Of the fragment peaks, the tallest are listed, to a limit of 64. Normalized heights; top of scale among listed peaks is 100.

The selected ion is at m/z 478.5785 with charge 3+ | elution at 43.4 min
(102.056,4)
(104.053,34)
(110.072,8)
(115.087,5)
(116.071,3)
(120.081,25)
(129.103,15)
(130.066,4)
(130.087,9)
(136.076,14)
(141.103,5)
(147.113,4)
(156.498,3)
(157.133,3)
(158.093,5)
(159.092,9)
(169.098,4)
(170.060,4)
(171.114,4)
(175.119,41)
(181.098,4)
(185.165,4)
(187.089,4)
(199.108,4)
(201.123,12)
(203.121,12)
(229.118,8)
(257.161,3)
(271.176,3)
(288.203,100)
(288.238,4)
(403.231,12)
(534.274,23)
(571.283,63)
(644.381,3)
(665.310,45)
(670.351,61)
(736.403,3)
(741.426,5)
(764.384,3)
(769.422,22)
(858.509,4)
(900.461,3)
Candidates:
1. TTRPDVVMMDIR [99%]
Mods: none | Observed mass: 1432.714 Da | Residues the ladder does not order: T1-D5
Annotation:
mz,ion
175.119,y1
288.203,y2
403.231,y3
534.274,y4
665.310,y5
764.384,y6
571.283,b5
670.351,b6
769.422,b7
900.461,b8
158.093,y1-NH3
271.176,y2-NH3
741.426,a7
201.123,int. DI-CO
229.118,int. DI
104.053,Imm-M

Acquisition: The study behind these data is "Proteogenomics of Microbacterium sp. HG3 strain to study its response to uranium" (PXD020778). The sample under study is from Microbacterium sp. Experimental condition: strain: HG3. Protease used: trypsin. The instrument used was Q Exactive HF.